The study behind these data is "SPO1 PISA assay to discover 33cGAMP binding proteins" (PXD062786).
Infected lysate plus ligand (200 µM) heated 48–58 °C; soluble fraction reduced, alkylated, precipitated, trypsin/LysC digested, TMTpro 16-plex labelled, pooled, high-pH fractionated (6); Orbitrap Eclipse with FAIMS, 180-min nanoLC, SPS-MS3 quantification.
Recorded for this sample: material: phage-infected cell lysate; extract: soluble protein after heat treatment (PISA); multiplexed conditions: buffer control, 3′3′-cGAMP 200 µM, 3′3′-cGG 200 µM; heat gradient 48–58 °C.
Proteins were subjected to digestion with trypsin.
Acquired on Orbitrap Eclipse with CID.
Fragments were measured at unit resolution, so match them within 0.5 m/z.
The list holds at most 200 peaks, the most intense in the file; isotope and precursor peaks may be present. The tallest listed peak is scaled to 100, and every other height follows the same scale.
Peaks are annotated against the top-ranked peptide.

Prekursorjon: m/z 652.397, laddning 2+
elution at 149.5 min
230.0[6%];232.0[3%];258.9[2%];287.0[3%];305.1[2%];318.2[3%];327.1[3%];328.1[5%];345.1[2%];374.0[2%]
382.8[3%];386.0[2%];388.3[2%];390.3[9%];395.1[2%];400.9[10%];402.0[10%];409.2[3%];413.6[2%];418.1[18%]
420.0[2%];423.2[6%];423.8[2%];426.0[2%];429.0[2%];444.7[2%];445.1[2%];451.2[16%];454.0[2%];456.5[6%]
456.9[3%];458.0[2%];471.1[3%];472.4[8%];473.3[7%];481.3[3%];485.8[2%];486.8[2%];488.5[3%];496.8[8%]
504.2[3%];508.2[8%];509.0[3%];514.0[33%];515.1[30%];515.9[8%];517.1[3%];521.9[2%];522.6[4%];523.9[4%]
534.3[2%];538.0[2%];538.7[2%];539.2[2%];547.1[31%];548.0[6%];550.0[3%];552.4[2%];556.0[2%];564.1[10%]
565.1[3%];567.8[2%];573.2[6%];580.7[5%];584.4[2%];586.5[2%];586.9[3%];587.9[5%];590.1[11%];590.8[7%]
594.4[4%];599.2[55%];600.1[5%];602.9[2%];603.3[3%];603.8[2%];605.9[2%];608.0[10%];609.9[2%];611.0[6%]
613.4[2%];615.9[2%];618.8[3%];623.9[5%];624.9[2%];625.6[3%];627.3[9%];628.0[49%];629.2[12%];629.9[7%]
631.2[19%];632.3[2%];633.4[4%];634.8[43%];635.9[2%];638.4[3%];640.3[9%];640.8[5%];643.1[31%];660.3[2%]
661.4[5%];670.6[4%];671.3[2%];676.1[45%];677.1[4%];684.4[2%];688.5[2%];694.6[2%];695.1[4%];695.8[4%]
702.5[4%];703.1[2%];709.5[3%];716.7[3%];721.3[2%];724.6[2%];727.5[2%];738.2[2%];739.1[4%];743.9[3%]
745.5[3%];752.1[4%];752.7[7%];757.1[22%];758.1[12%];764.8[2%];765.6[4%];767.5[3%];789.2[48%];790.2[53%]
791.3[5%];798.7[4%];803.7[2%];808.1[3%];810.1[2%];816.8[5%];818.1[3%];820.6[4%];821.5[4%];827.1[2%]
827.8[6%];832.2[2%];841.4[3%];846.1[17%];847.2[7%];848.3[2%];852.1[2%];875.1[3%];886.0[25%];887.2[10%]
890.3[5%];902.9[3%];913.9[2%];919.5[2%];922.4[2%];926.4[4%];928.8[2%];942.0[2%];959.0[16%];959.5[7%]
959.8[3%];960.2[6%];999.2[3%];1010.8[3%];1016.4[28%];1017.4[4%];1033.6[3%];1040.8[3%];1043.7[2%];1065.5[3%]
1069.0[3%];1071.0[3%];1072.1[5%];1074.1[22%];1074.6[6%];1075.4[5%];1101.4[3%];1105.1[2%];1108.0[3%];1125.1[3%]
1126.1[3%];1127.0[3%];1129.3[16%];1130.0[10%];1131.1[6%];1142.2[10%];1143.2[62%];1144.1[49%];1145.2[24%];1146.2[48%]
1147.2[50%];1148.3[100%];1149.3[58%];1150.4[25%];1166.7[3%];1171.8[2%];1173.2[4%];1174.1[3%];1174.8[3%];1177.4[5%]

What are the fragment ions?
628.0	y6
789.2	b4
676.1	b3
643.1	prec-18^2
547.1	b2
515.1	y5
1016.4	b7
757.1	y7
418.1	b1
846.1	b5
1129.3	b8
629.2	y6 M+1
758.1	y7 M+1
515.9	y5 M+1
847.2	b5 M+1
548.0	b2 M+1
1017.4	b7 M+1
677.1	b3 M+1
345.1	y3

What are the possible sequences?
(tmtpro)-LEELGLGLR [0.99]

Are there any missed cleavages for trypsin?
There are none.

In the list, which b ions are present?
b1, b2, b3, b4, b5, b7 and b8.

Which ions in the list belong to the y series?
y3, y5, y6 and y7.